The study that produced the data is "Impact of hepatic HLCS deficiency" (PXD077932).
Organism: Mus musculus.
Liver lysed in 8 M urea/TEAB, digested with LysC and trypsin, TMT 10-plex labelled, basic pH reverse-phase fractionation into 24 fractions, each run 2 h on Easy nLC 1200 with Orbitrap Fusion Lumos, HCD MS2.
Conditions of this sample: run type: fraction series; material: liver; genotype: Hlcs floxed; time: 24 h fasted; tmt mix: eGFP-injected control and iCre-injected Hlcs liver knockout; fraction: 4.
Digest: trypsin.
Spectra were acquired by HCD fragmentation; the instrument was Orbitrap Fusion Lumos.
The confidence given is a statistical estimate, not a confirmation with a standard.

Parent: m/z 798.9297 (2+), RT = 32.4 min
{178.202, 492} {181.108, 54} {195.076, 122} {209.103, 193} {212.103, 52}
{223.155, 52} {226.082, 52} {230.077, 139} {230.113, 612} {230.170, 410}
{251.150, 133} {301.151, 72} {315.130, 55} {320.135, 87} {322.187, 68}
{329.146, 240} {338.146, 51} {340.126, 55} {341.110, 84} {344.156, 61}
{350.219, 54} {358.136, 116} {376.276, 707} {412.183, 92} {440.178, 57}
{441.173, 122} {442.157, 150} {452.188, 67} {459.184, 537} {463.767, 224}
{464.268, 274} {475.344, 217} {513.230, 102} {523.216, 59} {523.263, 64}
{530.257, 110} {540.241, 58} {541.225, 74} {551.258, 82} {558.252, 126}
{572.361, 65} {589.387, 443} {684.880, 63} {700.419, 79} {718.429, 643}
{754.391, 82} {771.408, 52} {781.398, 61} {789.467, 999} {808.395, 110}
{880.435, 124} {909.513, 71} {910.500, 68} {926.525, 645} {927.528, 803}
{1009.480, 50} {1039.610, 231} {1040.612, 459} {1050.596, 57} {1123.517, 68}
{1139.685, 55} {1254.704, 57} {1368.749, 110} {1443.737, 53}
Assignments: {"376.276": "y1 +K[TMT6plex]", "475.344": "y2 +V", "589.387": "y3 +N", "718.429": "y4 +E", "789.467": "y5 +A", "926.525": "y6 +H", "463.767": "y6++", "1039.610": "y7 +L", "230.113": "b2 +TQ", "344.156": "b3 +N", "459.184": "b4 +D", "558.252": "b5 +V", "808.395": "b7 +LH", "572.361": "y3-NH3", "700.419": "y4-H2O", "212.103": "b2-H2O", "441.173": "b4-H2O", "442.157": "b4-NH3", "540.241": "b5-H2O", "541.225": "b5-NH3", "530.257": "a5", "181.108": "int HA-CO", "209.103": "int HA", "223.155": "int LH-CO", "230.077": "int ND", "251.150": "int LH", "315.130": "int AEN", "320.135": "int HAE-H2O", "322.187": "int LHA", "329.146": "int NDV", "338.146": "int HAE", "350.219": "int VLH", "358.136": "int QND", "452.188": "int HAEN", "230.170": "whole tag"}
ID: TQNDVLHAENVK[TMT6plex]
Confidence: confident
Formula: C65[13C]4H114N19[15N]O23 | Theoretical neutral mass: 1595.8470 Da | Error: -1.4 ppm | Explained intensity: 68% | Bonds covered: 10 of 11 | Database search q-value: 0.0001 | Source protein: Radixin (Rdx, P26043)